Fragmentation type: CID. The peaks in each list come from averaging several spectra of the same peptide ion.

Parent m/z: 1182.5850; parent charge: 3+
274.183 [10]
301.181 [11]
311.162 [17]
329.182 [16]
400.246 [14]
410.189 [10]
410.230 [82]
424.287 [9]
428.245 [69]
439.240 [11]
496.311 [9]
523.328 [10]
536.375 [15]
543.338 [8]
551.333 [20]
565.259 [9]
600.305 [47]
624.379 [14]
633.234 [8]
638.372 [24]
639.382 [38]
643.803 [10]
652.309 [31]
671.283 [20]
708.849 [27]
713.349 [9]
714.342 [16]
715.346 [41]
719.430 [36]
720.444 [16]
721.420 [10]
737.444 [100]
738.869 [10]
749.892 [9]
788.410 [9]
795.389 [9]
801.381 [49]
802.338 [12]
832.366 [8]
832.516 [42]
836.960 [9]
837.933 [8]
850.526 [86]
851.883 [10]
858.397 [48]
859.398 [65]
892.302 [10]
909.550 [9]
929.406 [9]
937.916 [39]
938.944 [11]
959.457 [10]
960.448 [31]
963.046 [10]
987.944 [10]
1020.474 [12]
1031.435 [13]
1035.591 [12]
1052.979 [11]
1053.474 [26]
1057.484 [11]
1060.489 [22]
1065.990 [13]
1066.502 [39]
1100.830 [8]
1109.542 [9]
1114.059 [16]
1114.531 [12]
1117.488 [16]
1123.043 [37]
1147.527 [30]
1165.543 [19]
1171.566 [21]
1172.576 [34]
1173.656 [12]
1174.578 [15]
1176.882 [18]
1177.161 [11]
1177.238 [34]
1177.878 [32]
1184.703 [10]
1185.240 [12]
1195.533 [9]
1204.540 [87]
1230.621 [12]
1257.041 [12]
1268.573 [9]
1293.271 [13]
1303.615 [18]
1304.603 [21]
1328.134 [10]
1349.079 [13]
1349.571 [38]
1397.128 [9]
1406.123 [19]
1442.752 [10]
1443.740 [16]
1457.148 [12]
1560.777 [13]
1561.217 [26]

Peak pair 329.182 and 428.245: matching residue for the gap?
Gap: 99.063 | Match: valine (V) | Residue mass: 99.068

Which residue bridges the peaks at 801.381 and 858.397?
Gap 57.016: glycine (G), residue mass 57.021.

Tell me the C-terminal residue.
Arginine (R)

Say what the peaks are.
y2 +VR 274.183
y4 +YY 600.305
y5 +N 714.342
y6 +S 801.381
y7 +G 858.397
y9 +TT 1060.489
y10 +S 1147.527
y11 +G 1204.540
y12 +V 1303.615
y12^2 652.309
y13^2 +I 708.849
b3 +IQS 329.182
b4 +V 428.245
b6 +PL 638.372
b7 +V 737.444
b8 +I 850.526
b10 +GQ 1035.591
b13 +FME 1442.752
y10-H2O^2 565.259
y12-NH3^2 643.803
b3-H2O 311.162
b4-H2O 410.230
b7-H2O 719.430
b8-H2O 832.516
a3 301.181
a4 400.246
precursor-NH3^3 1176.882
b7-H2O+i 720.444
y12+i 1304.603
b13+i 1443.740

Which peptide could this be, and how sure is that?
#1 IQSVPLVIGQFMEMVDGNNGIVGSTTGSNYYVR (99%)

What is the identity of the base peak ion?
m/z 737.444 is due to b7, that is, the first 7 residues (IQSVPLV), charge 1+.

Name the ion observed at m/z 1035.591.
That peak, m/z 1035.591, is b10: the first 10 residues (IQSVPLVIGQ), charge 1+.

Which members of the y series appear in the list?
y2, y4, y5, y6, y7, y9, y10, y11, y12 and y13.